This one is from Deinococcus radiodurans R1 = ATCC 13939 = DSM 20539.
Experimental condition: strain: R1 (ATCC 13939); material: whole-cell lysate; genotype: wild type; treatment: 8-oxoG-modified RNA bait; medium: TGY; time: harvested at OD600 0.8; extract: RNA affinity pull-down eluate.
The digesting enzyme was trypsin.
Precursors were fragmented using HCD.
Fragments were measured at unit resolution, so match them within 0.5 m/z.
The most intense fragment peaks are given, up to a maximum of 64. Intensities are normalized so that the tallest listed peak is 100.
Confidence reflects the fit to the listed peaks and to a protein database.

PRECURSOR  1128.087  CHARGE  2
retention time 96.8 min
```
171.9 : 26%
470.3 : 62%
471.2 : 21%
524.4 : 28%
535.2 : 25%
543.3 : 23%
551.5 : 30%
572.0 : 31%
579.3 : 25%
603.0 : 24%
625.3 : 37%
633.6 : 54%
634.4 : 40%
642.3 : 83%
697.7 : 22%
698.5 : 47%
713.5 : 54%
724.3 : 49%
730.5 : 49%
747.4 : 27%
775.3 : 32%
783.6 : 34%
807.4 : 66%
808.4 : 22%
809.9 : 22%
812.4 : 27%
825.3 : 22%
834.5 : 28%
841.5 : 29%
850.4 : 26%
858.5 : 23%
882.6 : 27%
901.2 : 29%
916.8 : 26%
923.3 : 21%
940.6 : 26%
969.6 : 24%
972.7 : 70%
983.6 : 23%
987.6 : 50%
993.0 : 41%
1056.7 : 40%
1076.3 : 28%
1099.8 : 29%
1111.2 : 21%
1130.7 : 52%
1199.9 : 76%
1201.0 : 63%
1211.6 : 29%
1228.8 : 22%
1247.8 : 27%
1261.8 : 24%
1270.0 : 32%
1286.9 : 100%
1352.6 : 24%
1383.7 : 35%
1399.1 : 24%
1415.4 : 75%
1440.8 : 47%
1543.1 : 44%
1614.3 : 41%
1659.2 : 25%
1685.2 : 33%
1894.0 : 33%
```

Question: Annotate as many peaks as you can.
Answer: 470.3 (y4); 633.6 (y5); 916.8 (y8); 987.6 (y9); 1199.9 (y11); 1286.9 (y12); 1543.1 (y14); 1614.3 (y15); 807.4 (y15^2); 1685.2 (y16); 642.3 (b6); 713.5 (b7); 841.5 (b8); 969.6 (b9); 1056.7 (b10); 543.3 (a5); 471.2 (y4+i); 1201.0 (y11+i)

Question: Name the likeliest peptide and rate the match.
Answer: DVLDQAAQQSPDAGLIYPVVR (0.99)

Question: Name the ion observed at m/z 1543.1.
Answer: The signal at m/z 1543.1 is annotated y14: the last 14 residues (QQSPDAGLIYPVVR), charge 1+.

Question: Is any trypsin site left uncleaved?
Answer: Missed cleavages: none.